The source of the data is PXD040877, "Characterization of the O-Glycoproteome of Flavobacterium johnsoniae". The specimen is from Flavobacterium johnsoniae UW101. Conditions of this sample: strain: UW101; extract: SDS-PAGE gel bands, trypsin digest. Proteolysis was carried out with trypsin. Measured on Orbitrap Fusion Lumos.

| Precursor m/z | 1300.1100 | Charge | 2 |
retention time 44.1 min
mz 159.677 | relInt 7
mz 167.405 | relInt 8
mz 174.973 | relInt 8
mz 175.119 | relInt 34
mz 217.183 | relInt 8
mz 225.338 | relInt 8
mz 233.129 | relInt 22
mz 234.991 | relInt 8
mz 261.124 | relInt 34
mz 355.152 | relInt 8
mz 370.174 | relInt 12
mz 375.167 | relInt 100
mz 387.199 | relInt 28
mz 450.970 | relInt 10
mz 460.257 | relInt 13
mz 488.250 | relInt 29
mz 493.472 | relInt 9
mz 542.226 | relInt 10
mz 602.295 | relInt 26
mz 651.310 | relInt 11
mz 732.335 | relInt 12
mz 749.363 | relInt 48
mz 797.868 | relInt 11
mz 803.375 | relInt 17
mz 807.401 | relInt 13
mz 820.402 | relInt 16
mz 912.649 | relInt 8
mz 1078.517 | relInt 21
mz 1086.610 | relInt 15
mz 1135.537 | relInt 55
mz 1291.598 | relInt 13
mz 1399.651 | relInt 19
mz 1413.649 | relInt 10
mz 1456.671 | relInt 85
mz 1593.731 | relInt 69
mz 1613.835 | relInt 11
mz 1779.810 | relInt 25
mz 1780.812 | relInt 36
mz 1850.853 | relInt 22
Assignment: [+26.0157]-SFNINFAWHGTYGPSSGVYTPDR (80%)
Neutral mass: 2598.205 Da
Identified fragments:
175.119  y1+
233.129  a2+
261.124  b2+
370.174  y3-NH3+
375.167  b3+
387.199  y3+
460.257  a4+
488.250  b4+
602.295  b5+
651.310  y5+
732.335  b6-NH3+
749.363  b6+
803.375  b7-NH3+
807.401  y7+
820.402  b7+
1078.517  y10+
1135.537  y11+
1291.598  parent-NH3++
1399.651  y13+
1456.671  y14+
1593.731  y15+
1779.810  y16+
1780.812  y16+ iso1
1850.853  y17+